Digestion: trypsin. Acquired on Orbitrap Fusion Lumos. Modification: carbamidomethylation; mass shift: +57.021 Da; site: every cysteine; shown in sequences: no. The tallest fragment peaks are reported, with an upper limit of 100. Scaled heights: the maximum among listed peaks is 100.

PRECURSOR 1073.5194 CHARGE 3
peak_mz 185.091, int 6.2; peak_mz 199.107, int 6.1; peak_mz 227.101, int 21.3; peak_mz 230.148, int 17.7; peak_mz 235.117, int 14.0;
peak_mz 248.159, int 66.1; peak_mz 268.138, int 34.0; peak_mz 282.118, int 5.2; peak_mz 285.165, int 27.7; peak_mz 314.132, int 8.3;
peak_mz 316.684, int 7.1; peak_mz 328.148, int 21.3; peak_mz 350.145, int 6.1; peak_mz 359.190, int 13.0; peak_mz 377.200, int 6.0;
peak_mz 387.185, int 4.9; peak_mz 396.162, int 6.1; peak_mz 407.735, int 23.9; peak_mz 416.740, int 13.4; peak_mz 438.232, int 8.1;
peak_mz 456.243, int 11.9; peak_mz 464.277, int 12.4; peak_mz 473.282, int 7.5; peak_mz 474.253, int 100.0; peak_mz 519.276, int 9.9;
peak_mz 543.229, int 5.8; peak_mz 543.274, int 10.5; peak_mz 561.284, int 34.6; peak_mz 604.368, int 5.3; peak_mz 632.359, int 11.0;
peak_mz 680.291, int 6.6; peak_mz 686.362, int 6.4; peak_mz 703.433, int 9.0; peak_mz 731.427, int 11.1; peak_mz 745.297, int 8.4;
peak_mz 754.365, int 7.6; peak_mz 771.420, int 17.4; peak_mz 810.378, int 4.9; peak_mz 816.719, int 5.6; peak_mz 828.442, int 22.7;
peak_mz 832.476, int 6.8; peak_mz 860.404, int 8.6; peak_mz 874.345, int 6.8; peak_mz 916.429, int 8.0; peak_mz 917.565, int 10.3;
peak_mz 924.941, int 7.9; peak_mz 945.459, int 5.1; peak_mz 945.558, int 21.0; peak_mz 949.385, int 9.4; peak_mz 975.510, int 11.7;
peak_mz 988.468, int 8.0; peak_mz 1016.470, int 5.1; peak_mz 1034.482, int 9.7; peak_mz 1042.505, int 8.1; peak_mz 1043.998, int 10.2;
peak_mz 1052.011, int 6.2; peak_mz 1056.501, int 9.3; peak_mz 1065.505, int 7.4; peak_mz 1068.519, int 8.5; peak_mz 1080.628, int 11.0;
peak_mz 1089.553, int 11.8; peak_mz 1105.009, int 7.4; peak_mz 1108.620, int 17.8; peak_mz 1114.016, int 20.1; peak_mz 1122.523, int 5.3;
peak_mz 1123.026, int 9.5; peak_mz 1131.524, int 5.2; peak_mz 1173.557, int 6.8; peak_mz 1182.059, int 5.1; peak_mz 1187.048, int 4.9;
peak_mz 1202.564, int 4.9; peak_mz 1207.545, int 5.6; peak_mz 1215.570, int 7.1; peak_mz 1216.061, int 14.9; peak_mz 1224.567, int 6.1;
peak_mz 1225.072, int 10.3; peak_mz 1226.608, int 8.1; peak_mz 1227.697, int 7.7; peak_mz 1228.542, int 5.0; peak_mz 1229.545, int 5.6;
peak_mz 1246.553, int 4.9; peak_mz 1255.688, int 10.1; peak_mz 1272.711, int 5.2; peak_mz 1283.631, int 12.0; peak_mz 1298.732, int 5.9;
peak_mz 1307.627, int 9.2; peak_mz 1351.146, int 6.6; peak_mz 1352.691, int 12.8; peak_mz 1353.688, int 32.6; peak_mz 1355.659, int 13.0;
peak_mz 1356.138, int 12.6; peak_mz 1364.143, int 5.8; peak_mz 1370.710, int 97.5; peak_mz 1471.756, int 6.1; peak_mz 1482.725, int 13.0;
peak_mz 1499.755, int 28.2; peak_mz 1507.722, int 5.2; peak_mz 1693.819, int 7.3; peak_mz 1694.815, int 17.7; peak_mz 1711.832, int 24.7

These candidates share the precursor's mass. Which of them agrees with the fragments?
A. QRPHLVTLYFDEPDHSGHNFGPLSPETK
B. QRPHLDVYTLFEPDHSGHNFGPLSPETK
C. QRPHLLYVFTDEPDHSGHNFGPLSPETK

Option A: QRPHLVTLYFDEPDHSGHNFGPLSPETK.

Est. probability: 98%
Fragment ions:
ion	m/z
y2	248.16
y3	377.20
y4	474.25
y5	561.28
y7	771.42
y8	828.44
y9	975.51
y10	1089.55
y11	1226.61
y12	1283.63
y14	1507.72
y14²⁺	754.37
y16²⁺	860.40
b2	285.17
b4	519.28
b5	632.36
b5²⁺	316.68
b6	731.43
b7	832.48
b7²⁺	416.74
b8	945.56
b8²⁺	473.28
b9	1108.62
b10	1255.69
b11	1370.71
b12	1499.76
b14	1711.83
b15²⁺	924.94
b18²⁺	1065.51
b19²⁺	1122.52
b21²⁺	1224.57
y2-H2O	230.15
y3-H2O	359.19
y4-H2O	456.24
y5-H2O	543.27
b2-NH3	268.14
b7-H2O²⁺	407.74
b8-H2O²⁺	464.28
b11-H2O	1352.69
b11-NH3	1353.69
b12-NH3	1482.73
b14-H2O	1693.82
b14-NH3	1694.82
b15-NH3²⁺	916.43
b17-NH3²⁺	988.47
b18-H2O²⁺	1056.50
b19-NH3²⁺	1114.02
b20-H2O²⁺	1187.05
b21-H2O²⁺	1215.57
b21-NH3²⁺	1216.06
b24-H2O²⁺	1364.14
a5	604.37
a6	703.43
a8	917.57
a9	1080.63
a10	1227.70
a12	1471.76
internal-SP	185.09
internal-EP-CO	199.11
internal-EP	227.10
internal-PH	235.12
internal-HSG	282.12
internal-SPE	314.13
internal-PET	328.15
internal-PDH	350.15
internal-SGHN	396.16
b19²⁺ iso1	1123.03
b21²⁺ iso1	1225.07